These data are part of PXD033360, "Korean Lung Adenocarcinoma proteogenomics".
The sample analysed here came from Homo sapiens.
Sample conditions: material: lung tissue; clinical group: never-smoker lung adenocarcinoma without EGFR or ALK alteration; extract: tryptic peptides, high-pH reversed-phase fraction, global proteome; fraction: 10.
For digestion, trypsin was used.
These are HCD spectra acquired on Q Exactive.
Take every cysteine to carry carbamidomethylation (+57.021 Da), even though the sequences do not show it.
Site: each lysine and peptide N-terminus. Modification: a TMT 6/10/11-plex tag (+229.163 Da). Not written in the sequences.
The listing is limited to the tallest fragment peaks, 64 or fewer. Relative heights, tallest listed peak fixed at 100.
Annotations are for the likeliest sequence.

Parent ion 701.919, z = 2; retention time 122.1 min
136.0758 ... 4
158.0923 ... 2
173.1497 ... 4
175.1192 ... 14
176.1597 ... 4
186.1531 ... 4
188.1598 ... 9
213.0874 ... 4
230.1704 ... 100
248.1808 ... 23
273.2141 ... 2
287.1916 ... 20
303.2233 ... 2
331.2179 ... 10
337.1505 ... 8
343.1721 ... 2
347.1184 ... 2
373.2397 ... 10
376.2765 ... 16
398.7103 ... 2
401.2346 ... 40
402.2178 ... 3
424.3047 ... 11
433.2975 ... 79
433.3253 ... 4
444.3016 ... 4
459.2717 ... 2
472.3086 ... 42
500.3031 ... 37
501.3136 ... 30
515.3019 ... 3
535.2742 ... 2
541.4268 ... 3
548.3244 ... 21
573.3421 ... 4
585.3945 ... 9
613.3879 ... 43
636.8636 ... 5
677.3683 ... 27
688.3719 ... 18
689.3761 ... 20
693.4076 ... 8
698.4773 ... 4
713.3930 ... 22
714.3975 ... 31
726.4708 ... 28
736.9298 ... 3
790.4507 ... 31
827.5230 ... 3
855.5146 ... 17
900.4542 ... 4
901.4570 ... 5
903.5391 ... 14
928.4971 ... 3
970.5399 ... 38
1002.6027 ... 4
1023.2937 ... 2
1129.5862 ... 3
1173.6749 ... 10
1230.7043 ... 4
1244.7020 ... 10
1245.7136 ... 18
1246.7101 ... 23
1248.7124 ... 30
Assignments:
y1	376.28
y2	433.30
y3	548.32
y4	677.37
y5	790.45
y6	903.54
y7	1002.60
b1	287.19
b2	401.23
b3	500.30
b4	613.39
b5	726.47
b6	855.51
b7	970.54
a2	373.24
a3	472.31
a4	585.39
a5	698.48
a6	827.52
prec-NH3^2+	693.41
tag ion	230.17
Top candidate: GNVLLEDGK (0.99)
Mods: only the fixed ones; Chemical formula: C56[13C]8H109N13[15N]2O19; Calculated monoisotopic mass: 1401.8233 Da; Bond coverage: 8 of 8; Species: Homo sapiens; Precursor neutral mass: 1401.823 Da; Order not fixed by the main ion series: none